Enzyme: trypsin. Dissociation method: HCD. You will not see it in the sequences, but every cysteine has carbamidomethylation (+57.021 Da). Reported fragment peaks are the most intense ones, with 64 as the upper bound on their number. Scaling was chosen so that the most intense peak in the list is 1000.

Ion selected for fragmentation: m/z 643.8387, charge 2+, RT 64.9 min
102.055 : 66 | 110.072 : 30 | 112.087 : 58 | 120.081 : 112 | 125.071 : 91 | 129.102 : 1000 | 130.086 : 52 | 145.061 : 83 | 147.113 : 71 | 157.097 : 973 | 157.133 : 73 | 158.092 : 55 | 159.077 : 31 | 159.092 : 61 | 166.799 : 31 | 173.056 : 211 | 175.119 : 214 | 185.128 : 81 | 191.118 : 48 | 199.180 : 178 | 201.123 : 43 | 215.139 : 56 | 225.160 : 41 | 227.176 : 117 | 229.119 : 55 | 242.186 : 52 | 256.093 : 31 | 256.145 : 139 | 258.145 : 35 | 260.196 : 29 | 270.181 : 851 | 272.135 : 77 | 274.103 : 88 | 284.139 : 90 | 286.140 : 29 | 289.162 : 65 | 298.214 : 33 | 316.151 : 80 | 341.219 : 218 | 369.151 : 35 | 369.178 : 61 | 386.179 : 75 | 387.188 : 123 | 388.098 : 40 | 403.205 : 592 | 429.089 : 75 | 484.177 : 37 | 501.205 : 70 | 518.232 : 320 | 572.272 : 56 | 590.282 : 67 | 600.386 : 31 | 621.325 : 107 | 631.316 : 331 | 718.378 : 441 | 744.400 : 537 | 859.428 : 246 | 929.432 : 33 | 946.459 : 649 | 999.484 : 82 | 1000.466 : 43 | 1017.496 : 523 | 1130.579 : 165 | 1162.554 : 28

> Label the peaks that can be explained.
175.119  y1
289.162  y2
403.205  y3
518.232  y4
631.316  y5
744.400  y6
859.428  y7
946.459  y8
1017.496  y9
1130.579  y10
157.097  b1
270.181  b2
341.219  b3
158.092  y1-NH3
272.135  y2-NH3
386.179  y3-NH3
501.205  y4-NH3
929.432  y8-NH3
999.484  y9-H2O
1000.466  y9-NH3
129.102  a1
242.186  a2
157.133  internal-LA-CO
159.077  internal-AS
185.128  internal-LA
199.180  internal-LL-CO
201.123  internal-DL-CO
227.176  internal-LL
229.119  internal-DL
256.093  internal-ASD-H2O
274.103  internal-ASD
316.151  internal-SDL
387.188  internal-LASD
112.087  R-NH3 immonium

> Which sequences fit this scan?
[Carbamyl]-LLASDLLDNNR, almost certain

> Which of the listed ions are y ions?
y1, y2, y3, y4, y5, y6, y7, y8, y9 and y10.

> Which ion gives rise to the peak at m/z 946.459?
The peak at m/z 946.459 is assigned to y8, which represents the last 8 residues (SDLLDNNR), charge 1+.

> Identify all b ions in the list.
b1, b2 and b3.